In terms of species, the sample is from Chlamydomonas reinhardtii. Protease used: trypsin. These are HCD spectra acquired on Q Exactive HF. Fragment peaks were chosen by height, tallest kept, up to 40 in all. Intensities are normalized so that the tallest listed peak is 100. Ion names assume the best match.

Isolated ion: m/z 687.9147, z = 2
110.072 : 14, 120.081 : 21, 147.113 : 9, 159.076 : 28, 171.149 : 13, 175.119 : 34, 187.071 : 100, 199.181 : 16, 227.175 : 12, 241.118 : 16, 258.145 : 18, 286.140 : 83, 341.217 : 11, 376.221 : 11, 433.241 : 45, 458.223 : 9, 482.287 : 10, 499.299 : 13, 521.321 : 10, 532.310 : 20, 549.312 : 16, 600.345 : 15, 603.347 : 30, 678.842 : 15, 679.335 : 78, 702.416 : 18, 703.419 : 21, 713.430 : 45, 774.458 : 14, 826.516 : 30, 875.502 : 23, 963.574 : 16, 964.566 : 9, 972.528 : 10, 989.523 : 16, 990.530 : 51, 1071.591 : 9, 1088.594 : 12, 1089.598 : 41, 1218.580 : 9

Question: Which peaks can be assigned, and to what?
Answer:
175.119 → y1 +R
499.299 → y5
600.345 → y6 +T
713.430 → y7 +I
826.516 → y8 +I
963.574 → y9 +H
482.287 → y9^2
227.175 → b2 +IL
341.217 → b3 +N
549.312 → b5 +AH
199.181 → a2
521.321 → a5
110.072 → imm(H)

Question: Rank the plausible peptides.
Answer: ILNAHIITPGAVR, high, 99%

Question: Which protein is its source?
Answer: FAS1 domain-containing protein (CHLRE_12g492650v5, A0A2K3D1W6), residues 543 to 555.

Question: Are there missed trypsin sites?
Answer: None present.

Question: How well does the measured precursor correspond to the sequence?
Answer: We calculate m/z 687.9144, so the error is +0.4 ppm.

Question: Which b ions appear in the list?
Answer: b2, b3 and b5.